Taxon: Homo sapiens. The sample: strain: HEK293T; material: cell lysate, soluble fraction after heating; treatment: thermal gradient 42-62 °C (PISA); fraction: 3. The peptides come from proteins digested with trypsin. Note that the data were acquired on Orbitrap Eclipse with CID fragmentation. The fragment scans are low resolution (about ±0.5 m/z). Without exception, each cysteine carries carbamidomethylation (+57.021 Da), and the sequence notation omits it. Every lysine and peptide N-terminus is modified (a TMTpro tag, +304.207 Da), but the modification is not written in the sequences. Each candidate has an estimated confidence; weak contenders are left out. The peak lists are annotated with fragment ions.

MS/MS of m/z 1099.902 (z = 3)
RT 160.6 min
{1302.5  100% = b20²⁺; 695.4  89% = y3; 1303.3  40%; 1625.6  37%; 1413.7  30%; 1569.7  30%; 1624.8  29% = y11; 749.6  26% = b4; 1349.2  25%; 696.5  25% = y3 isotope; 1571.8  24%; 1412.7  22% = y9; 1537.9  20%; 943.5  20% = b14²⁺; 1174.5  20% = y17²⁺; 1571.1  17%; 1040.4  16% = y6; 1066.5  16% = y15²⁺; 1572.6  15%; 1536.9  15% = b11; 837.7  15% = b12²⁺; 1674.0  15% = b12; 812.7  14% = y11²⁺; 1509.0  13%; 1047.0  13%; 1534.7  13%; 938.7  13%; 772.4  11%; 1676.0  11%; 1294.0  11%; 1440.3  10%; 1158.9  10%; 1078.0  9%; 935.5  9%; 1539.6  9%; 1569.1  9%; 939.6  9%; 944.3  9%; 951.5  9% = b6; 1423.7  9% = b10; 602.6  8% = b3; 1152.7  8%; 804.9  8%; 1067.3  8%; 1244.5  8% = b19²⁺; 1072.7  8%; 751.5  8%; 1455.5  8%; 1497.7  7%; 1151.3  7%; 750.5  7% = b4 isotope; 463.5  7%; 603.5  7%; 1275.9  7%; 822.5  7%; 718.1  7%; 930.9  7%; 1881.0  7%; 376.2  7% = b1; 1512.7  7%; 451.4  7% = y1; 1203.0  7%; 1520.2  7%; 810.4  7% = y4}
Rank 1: ALLFSN[+0.9840]NTQELHPDPFQTEDPFK, probability 0.65; alternatively ALLFSNN[+0.9840]TQELHPDPFQTEDPFK, probability 0.20
The site of the modification is ambiguous.
Species: Homo sapiens